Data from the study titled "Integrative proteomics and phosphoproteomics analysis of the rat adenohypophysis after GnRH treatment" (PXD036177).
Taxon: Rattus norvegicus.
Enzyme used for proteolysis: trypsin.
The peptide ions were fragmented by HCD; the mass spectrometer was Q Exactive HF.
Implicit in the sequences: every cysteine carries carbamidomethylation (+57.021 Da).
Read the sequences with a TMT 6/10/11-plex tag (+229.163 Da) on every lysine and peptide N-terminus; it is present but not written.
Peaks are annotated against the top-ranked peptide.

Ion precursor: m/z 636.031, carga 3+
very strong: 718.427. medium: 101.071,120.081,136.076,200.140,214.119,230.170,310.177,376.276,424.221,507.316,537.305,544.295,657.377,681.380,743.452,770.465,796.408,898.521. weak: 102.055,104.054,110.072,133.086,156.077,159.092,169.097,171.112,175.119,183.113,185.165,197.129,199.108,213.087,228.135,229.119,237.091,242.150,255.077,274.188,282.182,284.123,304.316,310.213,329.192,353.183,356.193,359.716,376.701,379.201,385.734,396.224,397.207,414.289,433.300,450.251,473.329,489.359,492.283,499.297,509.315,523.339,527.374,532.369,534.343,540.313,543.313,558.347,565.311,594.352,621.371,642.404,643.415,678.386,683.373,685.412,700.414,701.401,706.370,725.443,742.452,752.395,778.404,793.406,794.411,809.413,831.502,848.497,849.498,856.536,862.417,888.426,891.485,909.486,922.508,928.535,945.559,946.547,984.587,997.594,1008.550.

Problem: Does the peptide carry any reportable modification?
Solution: No, there is none to report.

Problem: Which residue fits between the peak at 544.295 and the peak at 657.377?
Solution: The interval measures 113.082 and matches leucine or isoleucine (L/I), residue mass 113.084.

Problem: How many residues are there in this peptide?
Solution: Residues: 13.

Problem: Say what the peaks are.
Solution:
mz,ion
101.071,Imm-Q
102.055,Imm-E
104.054,Imm-M
230.170,intact tag
376.276,y(1)
507.316,y(2)
544.295,b(3)
594.352,y(3)
657.377,b(4)
681.380,y(4)
770.465,b(5)
778.404,y(5)-H2O
796.408,y(5)
891.485,y(6)-H2O
898.521,b(6)
909.486,y(6)
997.594,b(7)
1008.550,y(7)

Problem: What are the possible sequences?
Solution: ANELLQVIDSSMK
Reliability: 0.99
Likely interfering peptide: QGQYSPMAIEEQVAVIYAGVR (4+), giving y(1) 175.119, y(2) 274.188, b(3) 543.313, y(5) 565.311, b(4) 706.370, b(5) 793.406, y(8) 848.497